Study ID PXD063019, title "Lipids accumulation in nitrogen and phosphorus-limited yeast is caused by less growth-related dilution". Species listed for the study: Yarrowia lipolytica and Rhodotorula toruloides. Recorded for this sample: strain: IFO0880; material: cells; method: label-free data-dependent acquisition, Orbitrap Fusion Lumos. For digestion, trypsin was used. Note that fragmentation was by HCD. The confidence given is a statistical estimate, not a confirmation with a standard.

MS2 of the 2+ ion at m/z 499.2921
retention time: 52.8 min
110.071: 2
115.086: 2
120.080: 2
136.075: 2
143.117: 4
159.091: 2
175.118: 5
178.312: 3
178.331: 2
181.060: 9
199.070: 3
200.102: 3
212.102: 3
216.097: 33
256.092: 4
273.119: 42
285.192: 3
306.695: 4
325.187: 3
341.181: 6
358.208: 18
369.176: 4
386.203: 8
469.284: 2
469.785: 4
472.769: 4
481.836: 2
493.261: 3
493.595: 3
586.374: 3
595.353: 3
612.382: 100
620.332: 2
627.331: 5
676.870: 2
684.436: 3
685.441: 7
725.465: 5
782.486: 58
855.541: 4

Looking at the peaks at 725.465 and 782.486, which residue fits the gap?
A difference of 57.021 is observed; it matches glycine (G), residue mass 57.021.

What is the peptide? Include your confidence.
SQGIPNLIR
Confidence: secure

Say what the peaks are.
175.118 = y1, 199.070 = b2-NH3, 212.102 = int PN, 216.097 = b2, 256.092 = b3-NH3, 273.119 = b3, 306.695 = y5++, 325.187 = int IPN, 358.208 = a4, 369.176 = b4-NH3, 386.203 = b4, 595.353 = y5-NH3, 612.382 = y5, 725.465 = y6, 782.486 = y7

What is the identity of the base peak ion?
Peak at m/z 612.382, assigned y5: the last 5 residues (PNLIR), charge 1+.

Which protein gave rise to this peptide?
DNA mismatch repair protein (FGENESH: predicted gene_2.288, A0A0K3C8R2, Rhodotorula toruloides), residues 776 to 784 (shared; other genes: 1).